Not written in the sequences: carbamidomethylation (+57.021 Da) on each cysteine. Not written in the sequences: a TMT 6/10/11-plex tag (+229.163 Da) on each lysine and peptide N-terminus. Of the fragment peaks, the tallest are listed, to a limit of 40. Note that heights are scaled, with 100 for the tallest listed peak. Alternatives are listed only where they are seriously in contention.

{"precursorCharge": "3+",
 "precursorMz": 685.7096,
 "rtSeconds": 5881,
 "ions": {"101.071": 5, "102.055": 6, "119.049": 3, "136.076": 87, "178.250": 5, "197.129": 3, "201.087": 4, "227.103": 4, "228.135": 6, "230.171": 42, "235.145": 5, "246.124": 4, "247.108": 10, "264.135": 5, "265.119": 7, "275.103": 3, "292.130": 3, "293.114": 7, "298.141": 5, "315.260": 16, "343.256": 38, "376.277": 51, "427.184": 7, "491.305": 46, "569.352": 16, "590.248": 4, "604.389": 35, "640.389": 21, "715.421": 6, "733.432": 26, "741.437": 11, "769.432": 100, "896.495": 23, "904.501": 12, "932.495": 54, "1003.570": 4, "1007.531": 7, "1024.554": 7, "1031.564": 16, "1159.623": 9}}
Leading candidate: IPEAEYVQYEIDK (prob. 99%)
Modified residues: only the fixed ones; Calculated monoisotopic mass: 2054.0978 Da; Intensity explained: 96%; Bond coverage: 11 of 12; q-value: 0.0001; Protein match: Metal-dependent carboxypeptidase (Dhaf_2889, B8FXJ3); Protein's organism: Desulfitobacterium hafniense
Ion assignments: 101.071 -> immonium Q, 102.055 -> immonium E, 136.076 -> immonium Y, 201.087 -> int(EA), 227.103 -> int(PE), 228.135 -> int(VQ), 230.171 -> cleaved tag, 264.135 -> int(QY-CO), 265.119 -> int(EY-CO), 275.103 -> int(EY-H2O), 292.130 -> int(QY), 293.114 -> int(EY), 298.141 -> int(PEA), 315.260 -> a1, 343.256 -> b1, 376.277 -> y1, 427.184 -> int(PEAE), 491.305 -> y2, 569.352 -> b3, 590.248 -> int(PEAEY), 604.389 -> y3, 640.389 -> b4, 715.421 -> y4-H2O, 733.432 -> y4, 741.437 -> a5, 769.432 -> b5, 896.495 -> y5, 904.501 -> a6, 932.495 -> b6, 1003.570 -> a7, 1007.531 -> y6-NH3, 1024.554 -> y6, 1031.564 -> b7, 1159.623 -> b8

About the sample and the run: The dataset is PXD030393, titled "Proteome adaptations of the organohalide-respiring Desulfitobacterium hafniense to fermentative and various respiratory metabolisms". The material is from Desulfitobacterium hafniense DCB-2. The sample: strain: DCB-2; material: cells; extract: OFF-Gel peptide fraction; fraction: 01. Digestion: trypsin. Mass spectrometer: Orbitrap Fusion Lumos. Fragmentation method: HCD.